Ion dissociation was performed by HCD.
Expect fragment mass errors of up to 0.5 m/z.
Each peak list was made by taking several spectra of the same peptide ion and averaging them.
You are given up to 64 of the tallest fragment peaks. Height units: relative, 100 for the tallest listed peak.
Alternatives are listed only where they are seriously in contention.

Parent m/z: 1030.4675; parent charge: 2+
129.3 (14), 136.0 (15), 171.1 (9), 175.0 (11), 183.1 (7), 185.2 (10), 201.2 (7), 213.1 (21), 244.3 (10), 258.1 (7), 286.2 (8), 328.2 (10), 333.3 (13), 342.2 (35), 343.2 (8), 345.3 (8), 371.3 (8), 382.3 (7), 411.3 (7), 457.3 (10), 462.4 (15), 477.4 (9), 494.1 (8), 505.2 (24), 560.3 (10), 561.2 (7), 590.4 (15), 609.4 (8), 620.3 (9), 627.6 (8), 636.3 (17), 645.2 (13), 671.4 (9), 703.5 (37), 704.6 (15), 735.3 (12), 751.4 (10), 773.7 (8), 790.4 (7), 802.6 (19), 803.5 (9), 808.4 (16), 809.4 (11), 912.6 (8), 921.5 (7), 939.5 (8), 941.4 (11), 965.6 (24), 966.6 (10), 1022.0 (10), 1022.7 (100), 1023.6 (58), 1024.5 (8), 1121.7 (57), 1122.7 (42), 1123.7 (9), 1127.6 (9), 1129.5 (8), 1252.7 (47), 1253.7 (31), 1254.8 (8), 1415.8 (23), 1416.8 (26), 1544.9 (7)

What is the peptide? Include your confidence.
{"STDPDEYMVGYVLQETGR": 0.99}

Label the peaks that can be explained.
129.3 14 none
136.0 15 none
171.1 9 b2-18
175.0 11 none
183.1 7 none
185.2 10 none
201.2 7 none
213.1 21 none
244.3 10 none
258.1 7 none
286.2 8 b3-18
328.2 10 none
333.3 13 y3
342.2 35 none
343.2 8 none
345.3 8 none
371.3 8 none
382.3 7 none
411.3 7 none
457.3 10 none
462.4 15 y4
477.4 9 none
494.1 8 none
505.2 24 none
560.3 10 none
561.2 7 none
590.4 15 y5
609.4 8 none
620.3 9 none
627.6 8 none
636.3 17 none
645.2 13 b6
671.4 9 none
703.5 37 y6
704.6 15 y6 13C
735.3 12 none
751.4 10 none
773.7 8 none
790.4 7 b7-18
802.6 19 y7
803.5 9 y7 13C
808.4 16 b7
809.4 11 none
912.6 8 none
921.5 7 b8-18
939.5 8 b8
941.4 11 none
965.6 24 y8
966.6 10 y8 13C
1022.0 10 none
1022.7 100 y9
1023.6 58 y9 13C
1024.5 8 none
1121.7 57 y10
1122.7 42 y10 13C
1123.7 9 none
1127.6 9 none
1129.5 8 none
1252.7 47 y11
1253.7 31 y11 13C
1254.8 8 none
1415.8 23 y12
1416.8 26 none
1544.9 7 y13

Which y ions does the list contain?
y3, y4, y5, y6, y7, y8, y9, y10, y11, y12 and y13.

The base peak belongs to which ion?
m/z 1022.7 is identified as y9, representing the last 9 residues (GYVLQETGR), charge 1+.

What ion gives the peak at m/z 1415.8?
The ion observed at m/z 1415.8 is y12. It represents the last 12 residues (YMVGYVLQETGR), charge 1+.

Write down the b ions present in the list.
b6, b7 and b8.